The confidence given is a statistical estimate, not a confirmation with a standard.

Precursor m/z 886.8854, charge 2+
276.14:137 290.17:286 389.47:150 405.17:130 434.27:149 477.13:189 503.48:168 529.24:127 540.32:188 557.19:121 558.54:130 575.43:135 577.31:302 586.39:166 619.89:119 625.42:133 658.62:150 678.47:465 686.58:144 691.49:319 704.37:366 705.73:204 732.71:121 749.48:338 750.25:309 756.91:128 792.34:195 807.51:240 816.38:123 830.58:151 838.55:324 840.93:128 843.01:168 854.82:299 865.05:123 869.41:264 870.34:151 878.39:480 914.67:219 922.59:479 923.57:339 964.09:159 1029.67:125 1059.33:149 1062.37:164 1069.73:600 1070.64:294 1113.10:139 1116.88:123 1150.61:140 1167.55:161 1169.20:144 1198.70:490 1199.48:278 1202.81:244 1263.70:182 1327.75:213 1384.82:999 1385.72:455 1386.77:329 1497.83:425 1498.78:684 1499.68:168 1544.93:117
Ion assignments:
y2 290.17
y3 405.17
y5 577.31
y6 678.47
y7 807.51
y8 922.59
y9 1069.73
y10 1198.70
y11 1327.75
y12 1384.82
y13 1497.83
y13²⁺ 749.48
b2 276.14
b3 389.47
b5 575.43
b6 704.37
b5-NH3 558.54
b6-H2O 686.58
y8 isotope 923.57
y9 isotope 1070.64
y12 isotope 1385.72
Candidate peptides:
* FQLGEEFDETTADDR	99%
Mods: none; Formula: C75H109N19O31; Explained intensity: 46%; Backbone bonds with an ion: 11 of 14; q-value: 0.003; Protein: Fatty acid-binding protein, brain (FABP7, O15540); Residues: 65-79; Species: Homo sapiens; Cleavage: one end was not made by the enzyme

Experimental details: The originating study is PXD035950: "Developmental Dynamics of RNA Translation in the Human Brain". Source organism: Homo sapiens. Sample conditions: material: cerebral cortex; time: prenatal. Digestion was done with trypsin. Fragment spectra were generated by CID and measured on LTQ Orbitrap Velos. Fragments were measured at unit resolution, so match them within 0.5 m/z.